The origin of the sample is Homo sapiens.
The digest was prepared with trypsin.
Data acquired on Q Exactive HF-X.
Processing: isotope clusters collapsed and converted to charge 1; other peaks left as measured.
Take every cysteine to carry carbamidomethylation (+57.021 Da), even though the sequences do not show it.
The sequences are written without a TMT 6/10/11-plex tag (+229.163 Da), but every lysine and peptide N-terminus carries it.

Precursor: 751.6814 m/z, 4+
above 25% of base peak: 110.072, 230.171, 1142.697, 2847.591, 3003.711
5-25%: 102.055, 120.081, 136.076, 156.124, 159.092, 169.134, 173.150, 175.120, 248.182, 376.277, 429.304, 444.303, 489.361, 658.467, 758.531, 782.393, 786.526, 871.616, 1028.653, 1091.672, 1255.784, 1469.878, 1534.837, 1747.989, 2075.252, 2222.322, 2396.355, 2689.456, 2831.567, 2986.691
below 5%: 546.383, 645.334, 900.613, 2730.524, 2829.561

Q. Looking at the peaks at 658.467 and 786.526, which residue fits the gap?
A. Taking the difference yields 128.059, in agreement with glutamine (Q), residue mass 128.059.

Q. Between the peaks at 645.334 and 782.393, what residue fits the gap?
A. Here the gap is 137.059, a match for histidine (H) with its residue mass of 137.059.

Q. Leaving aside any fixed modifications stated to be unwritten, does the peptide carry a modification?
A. Nope.

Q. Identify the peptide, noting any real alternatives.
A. AKQIENIVDKTFFHQENVR
Estimated confidence: 0.99

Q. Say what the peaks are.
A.
imm E	102.055
imm H	110.072
imm F	120.081
y1	175.120
whole tag	230.171
y5	645.334
b2	658.467
a3	758.531
y6	782.393
b3	786.526
b5	1028.653
b6	1142.697
b7	1255.784
b9	1469.878
y10	1534.837
b12	2075.252
b13	2222.322
b17	2730.524
precursor	3003.711

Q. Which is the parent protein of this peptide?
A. Large subunit GTPase 1 homolog (LSG1, Q9H089), residues 585 to 603.

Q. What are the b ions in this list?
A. b2, b3, b5, b6, b7, b9, b12, b13 and b17.

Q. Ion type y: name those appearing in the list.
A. y1, y5, y6 and y10.